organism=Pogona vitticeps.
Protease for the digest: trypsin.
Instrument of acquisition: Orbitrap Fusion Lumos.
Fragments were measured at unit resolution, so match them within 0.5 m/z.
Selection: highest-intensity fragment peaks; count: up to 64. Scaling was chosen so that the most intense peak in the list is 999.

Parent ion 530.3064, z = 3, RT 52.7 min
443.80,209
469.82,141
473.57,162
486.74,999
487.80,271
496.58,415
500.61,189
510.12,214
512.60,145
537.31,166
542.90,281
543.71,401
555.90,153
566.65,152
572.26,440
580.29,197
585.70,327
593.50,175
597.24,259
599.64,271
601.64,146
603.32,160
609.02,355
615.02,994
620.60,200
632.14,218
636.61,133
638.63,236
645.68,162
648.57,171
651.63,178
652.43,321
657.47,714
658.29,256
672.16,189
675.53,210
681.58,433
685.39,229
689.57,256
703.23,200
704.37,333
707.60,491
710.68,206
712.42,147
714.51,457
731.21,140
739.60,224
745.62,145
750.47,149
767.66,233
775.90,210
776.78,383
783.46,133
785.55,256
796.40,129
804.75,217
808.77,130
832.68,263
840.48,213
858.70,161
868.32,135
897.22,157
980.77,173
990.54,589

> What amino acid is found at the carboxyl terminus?
Arginine, symbol R.

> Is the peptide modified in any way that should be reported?
No modification to report.

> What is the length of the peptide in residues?
It has 14 residues.

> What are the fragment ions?
651.63 b12^2+; 657.47 b6; 658.29 b6 isotope; 681.58 y12^2+; 714.51 y6; 731.21 y13^2+; 785.55 y7; 990.54 b9

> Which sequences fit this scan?
  KVKVSDFADIPTLR | 99%

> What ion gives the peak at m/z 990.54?
The identity of the m/z 990.54 peak is b9: the first 9 residues (KVKVSDFAD), charge 1+.

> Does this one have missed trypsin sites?
Cleavage was missed after K1 and K3, for a total of 2.

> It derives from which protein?
Mimecan (OGN, A0A6J0UNM0), residues 141 to 154.